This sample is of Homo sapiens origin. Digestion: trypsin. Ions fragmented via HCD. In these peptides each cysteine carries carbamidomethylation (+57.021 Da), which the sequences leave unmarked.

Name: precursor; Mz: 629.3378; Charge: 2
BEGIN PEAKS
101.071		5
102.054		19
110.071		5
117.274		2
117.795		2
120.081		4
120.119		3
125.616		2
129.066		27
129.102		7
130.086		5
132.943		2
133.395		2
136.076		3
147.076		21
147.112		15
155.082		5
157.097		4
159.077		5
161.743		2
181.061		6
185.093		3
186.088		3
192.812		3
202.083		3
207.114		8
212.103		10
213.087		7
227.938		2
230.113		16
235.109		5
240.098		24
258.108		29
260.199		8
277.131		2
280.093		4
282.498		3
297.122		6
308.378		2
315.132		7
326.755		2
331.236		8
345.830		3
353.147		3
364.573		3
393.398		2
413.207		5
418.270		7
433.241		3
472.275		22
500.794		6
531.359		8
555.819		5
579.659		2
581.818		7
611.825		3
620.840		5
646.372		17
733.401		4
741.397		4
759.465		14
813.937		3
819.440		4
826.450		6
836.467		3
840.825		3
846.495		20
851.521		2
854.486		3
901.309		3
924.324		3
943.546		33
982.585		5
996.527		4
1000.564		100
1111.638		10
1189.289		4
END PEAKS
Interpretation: [+42.0106]-SQGPSLDLSALK (prob. 99%)
PTMs: acetylation on the N-terminus; Formula: C54H92N14O20; Theoretical neutral mass: 1256.6612 Da; Explained intensity: 65%; Backbone bonds with an ion: 10 of 11; Protein: Formin-like protein 1 (FMNL1, O95466); Location: 685-696; Protein's organism: Homo sapiens
Fragment annotation: 1000.564 y10 | 943.546 y9 | 258.108 b2 | 240.098 b2-H2O | 472.275 y9++ | 846.495 y8 | 102.054 a1 | 646.372 y6 | 230.113 a2 | 147.112 y1 | 759.465 y7 | 260.199 y2 | 531.359 y5 | 331.236 y3 | 129.102 y1-H2O | 418.270 y4 | 315.132 b3 | 297.122 b3-H2O | 500.794 y10++ | 130.086 y1-NH3 | 159.077 int SA | 155.082 int GP | 101.071 immonium Q | 555.819 y11-H2O++ | 413.207 int PSLD | 157.097 int PS-CO | 185.093 int PS | 186.088 int QG